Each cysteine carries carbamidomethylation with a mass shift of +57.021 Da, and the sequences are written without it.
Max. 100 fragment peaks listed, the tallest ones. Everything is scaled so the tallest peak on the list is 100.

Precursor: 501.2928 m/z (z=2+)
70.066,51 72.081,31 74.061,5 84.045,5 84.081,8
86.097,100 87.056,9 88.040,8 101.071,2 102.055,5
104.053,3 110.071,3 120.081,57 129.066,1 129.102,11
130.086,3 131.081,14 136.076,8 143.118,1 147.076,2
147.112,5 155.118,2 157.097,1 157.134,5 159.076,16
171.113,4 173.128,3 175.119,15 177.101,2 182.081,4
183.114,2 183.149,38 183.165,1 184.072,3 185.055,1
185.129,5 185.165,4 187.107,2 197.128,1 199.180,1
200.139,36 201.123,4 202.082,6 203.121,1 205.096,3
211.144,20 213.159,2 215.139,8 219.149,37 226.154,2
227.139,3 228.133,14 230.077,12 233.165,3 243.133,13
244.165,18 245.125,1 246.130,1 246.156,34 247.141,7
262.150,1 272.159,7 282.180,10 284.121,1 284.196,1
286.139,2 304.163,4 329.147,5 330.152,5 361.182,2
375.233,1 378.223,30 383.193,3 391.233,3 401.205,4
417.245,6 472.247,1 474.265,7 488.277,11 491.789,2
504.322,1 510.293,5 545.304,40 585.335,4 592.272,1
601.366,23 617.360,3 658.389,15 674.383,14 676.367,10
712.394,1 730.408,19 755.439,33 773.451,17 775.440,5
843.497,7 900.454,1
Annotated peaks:
- y1 +R, 175.119
- y2 +A, 246.156
- y3 +D, 361.182
- y4 +I, 474.265
- y5 +A, 545.304
- y6 +L, 658.389
- y7 +P, 755.439
- y7^2, 378.223
- b2 +FV, 247.141
- a2, 219.149
- internal LA-CO, 157.134
- internal PL-CO, 183.149
- internal LA, 185.129
- internal VP, 197.128
- internal PL, 211.144
- internal PLA, 282.180
- internal PLAID, 510.293
- P immonium, 70.066
- V immonium, 72.081
- L/I immonium, 86.097
- D immonium, 88.040
- F immonium, 120.081
Best match: FVPLAIDAR [90%] / GVFIIAPER [5%]
More than one peptide fits the precursor and some of the fragments.
Calculated monoisotopic mass: 1000.5706 Da
Bonds covered: 7 of 8
Measured neutral mass: 1000.571 Da
Residues whose order the peaks leave open: F1-V2

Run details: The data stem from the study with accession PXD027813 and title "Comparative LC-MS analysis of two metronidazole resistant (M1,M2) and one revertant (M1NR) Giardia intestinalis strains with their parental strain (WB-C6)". The biological material was derived from Giardia lamblia ATCC 50803. The sample was digested using trypsin. These are HCD spectra acquired on Q Exactive Plus.